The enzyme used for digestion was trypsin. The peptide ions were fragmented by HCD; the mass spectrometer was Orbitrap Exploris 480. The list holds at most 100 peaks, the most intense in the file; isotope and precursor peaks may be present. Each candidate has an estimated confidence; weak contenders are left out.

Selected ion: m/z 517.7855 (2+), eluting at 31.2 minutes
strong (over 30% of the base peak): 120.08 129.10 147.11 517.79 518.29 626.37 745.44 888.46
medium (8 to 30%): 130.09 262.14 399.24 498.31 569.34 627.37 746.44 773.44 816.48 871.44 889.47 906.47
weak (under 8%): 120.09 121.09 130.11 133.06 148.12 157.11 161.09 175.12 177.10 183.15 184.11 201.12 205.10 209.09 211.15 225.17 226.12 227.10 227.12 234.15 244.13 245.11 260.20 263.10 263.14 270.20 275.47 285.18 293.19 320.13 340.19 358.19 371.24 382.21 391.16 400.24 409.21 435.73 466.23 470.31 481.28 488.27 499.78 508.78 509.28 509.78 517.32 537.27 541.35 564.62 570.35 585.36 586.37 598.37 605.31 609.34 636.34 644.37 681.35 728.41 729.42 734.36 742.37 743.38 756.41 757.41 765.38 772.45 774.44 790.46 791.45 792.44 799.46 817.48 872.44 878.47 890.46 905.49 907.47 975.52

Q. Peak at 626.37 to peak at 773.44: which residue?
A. It works out to 147.07, which fits phenylalanine (F) (residue mass 147.07).

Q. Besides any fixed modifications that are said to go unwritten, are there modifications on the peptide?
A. The answer is no.

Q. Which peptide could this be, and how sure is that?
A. RLEVAGFDK - very strong

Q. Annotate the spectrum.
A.
- y1+, 147.11
- y2+, 262.14
- y3+, 409.21
- y4+, 466.23
- y5+, 537.27
- y6+, 636.34
- y7+, 765.38
- y8+, 878.47
- b2+, 270.20
- b3+, 399.24
- b4+, 498.31
- b5+, 569.34
- b5++, 285.18
- b6+, 626.37
- b7+, 773.44
- b8+, 888.46
- y1-H2O+, 129.10
- y1-NH3+, 130.09
- y2-H2O+, 244.13
- y2-NH3+, 245.11
- b3-NH3+, 382.21
- b4-NH3+, 481.28
- b6-NH3+, 609.34
- b7-NH3+, 756.41
- b8-NH3+, 871.44
- b8-H2O++, 435.73
- a3+, 371.24
- a4+, 470.31
- a5+, 541.35
- a6+, 598.37
- a7+, 745.44
- precursor-H2O++, 508.78
- precursor-NH3++, 509.28
- precursor++, 517.79
- int(GF-CO), 177.10
- int(GF), 205.10
- int(FD), 263.10
- int(GFD), 320.13
- int(AGFD), 391.16
- F immonium, 120.08
- F immonium M+1, 121.09
- y1-H2O+ M+1, 130.11
- y1+ M+1, 148.12
- y2+ M+1, 263.14
- b3+ M+1, 400.24
- precursor-NH3++ M+1, 509.78
- precursor++ M+1, 518.29
- b5+ M+1, 570.35
- b6+ M+1, 627.37
- a7+ M+1, 746.44
- b7-NH3+ M+1, 757.41
- b7+ M+1, 774.44
- b8-NH3+ M+1, 872.44
- b8+ M+1, 889.47

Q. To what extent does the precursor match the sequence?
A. Calculation gives m/z 517.7851, hence an error of +0.8 ppm.